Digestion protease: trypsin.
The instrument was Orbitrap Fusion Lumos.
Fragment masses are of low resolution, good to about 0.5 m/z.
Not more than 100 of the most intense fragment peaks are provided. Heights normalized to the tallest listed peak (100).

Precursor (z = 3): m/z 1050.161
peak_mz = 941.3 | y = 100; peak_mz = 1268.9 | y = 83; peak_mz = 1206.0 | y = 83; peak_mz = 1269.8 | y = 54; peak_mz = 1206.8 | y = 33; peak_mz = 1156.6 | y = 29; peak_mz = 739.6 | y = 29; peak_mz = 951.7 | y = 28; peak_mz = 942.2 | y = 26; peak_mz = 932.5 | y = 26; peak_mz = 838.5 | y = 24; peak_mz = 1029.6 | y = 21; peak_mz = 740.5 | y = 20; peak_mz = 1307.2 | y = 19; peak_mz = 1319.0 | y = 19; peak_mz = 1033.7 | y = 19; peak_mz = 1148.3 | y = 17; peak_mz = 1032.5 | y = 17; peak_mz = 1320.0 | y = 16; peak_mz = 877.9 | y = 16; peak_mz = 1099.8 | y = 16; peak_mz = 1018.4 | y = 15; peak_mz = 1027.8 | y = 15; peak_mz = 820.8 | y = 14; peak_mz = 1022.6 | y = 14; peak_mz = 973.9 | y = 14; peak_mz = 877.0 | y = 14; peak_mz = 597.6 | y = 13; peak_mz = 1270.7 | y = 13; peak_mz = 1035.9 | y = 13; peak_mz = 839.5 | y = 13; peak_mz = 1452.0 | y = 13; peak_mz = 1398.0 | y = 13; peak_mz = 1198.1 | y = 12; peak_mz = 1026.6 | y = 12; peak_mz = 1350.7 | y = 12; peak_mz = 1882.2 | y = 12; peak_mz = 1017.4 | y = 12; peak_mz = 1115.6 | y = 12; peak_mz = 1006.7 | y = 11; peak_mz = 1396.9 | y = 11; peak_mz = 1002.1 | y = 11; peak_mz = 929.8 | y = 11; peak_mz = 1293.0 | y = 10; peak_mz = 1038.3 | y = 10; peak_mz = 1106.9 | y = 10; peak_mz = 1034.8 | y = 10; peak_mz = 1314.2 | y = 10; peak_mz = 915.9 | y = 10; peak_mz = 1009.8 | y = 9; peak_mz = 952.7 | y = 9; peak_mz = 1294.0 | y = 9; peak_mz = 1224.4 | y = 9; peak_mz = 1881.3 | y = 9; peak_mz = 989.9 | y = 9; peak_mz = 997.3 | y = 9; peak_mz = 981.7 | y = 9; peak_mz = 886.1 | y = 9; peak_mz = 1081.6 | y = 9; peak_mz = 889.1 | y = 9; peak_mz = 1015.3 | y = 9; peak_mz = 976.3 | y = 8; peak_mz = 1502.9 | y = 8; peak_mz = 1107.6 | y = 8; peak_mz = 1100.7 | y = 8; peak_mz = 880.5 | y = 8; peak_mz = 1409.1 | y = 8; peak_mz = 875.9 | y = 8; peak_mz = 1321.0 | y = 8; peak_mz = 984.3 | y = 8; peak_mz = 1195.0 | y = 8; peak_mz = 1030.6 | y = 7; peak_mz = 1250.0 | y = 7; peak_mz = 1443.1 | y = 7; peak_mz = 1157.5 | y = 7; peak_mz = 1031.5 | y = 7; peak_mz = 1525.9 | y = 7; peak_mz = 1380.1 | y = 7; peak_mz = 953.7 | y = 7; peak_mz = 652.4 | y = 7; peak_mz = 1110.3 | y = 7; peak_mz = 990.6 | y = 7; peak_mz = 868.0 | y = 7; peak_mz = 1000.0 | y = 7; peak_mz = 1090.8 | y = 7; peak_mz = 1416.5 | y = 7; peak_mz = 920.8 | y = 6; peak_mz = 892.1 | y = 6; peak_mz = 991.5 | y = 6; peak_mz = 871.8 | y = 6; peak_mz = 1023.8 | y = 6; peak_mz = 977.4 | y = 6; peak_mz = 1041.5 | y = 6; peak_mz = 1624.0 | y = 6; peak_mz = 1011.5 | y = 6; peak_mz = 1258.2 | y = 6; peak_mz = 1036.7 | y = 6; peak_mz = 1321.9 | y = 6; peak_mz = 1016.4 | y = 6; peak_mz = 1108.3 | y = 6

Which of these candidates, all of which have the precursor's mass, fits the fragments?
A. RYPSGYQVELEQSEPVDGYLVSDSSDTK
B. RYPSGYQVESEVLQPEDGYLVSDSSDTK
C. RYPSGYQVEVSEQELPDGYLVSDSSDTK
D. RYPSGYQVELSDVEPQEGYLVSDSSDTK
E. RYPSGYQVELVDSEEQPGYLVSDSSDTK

It's E: RYPSGYQVELVDSEEQPGYLVSDSSDTK.

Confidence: 99%
Marked peaks: y6 (652.4), y7 +S (739.6), y8 +V (838.5), y12 (1268.9), y13 +Q (1396.9), y14 +E (1525.9), y16++ +SE (871.8), b10++ (597.6), b11 +V (1293.0), b14 +DSE (1624.0), b16 +EQ (1881.3), b16++ (941.3), b17++ +P (989.9), b18++ +G (1018.4), b21++ +YLV (1206.0), y9 or b8 (951.7), y20++ or b19++ (1099.8), y8 iso1 (839.5), y12 iso1 (1269.8), b11 iso1 (1294.0), b16 iso1 (1882.2)